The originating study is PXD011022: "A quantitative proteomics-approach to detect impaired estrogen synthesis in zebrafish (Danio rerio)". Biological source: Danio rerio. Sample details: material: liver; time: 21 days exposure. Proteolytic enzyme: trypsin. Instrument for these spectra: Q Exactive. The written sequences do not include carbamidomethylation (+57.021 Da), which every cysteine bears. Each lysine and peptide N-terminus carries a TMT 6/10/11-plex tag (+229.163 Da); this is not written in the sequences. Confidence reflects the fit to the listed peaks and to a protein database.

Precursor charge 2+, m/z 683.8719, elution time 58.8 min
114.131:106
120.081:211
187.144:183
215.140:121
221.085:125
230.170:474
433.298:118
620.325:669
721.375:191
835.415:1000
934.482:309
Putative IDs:
1. GAFDTNVVTLT: 0.85
2. something unlisted: 0.15
PTMs: only the fixed ones
Formula: C58[13C]4H100N13[15N]O20
Calculated monoisotopic mass: 1365.7343 Da
Mass error: -3.7 ppm
Intensity explained: 85%
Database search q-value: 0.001
Protein: Fructose-1,6-bisphosphatase 1 (fbp1b, Q7T337)
Location: 5-15
Protein's organism: Danio rerio
Precursor neutral mass: 1365.729 Da
Cleavage: one end was not made by the enzyme
Matched peaks: 120.08 Imm-F; 215.14 y(2)-H2O; 230.17 whole tag; 620.33 b(4); 721.38 b(5); 835.42 b(6); 934.48 b(7)